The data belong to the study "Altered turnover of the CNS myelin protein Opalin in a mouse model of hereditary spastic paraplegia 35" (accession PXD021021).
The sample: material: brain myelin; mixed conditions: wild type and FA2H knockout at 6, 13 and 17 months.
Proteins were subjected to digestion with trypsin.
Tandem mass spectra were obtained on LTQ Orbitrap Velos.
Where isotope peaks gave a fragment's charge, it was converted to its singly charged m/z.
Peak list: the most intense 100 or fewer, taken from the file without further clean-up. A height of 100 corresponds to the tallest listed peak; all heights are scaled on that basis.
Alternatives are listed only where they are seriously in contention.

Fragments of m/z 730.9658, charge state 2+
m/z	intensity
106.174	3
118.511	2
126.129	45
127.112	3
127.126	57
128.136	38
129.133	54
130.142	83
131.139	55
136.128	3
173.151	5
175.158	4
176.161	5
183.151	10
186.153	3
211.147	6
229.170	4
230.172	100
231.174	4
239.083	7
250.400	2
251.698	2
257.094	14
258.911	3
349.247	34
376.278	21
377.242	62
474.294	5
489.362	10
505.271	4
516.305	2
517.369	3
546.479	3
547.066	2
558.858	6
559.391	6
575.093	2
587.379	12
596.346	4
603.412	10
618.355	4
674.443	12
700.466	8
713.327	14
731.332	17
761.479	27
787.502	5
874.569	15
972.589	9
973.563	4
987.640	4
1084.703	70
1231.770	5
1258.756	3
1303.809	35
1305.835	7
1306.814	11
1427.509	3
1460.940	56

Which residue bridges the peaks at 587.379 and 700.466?
A difference of 113.087 is observed; it matches leucine or isoleucine (L/I), residue mass 113.084.

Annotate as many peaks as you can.
- y1, 376.278
- y2, 489.362
- y3, 603.412
- y4, 674.443
- y5, 761.479
- y6, 874.569
- y7, 987.640
- y8, 1084.703
- b1, 377.242
- b2, 474.294
- b3, 587.379
- b4, 700.466
- b5, 787.502
- b7, 972.589
- a1, 349.247
- a3, 559.391
- p, 1460.940
- int(PI-CO), 183.151
- int(PI), 211.147
- int(PILSAN), 596.346
- whole tag, 230.172
- reporter ion, 126.129
- reporter ion, 127.126
- reporter ion, 128.136
- reporter ion, 129.133
- reporter ion, 130.142
- reporter ion, 131.139
- whole tag M+1, 231.174

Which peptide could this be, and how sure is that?
#1 (+229.16)-FPILSANIK(+229.16) (confidence 99%)

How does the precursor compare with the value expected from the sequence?
Calc. m/z 730.9657, error +0.1 ppm.

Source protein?
5'-nucleotidase (Nt5e, Q61503), residues 139 to 147 (other genes whose proteins hold it: 1).

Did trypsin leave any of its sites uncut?
No missed cleavages.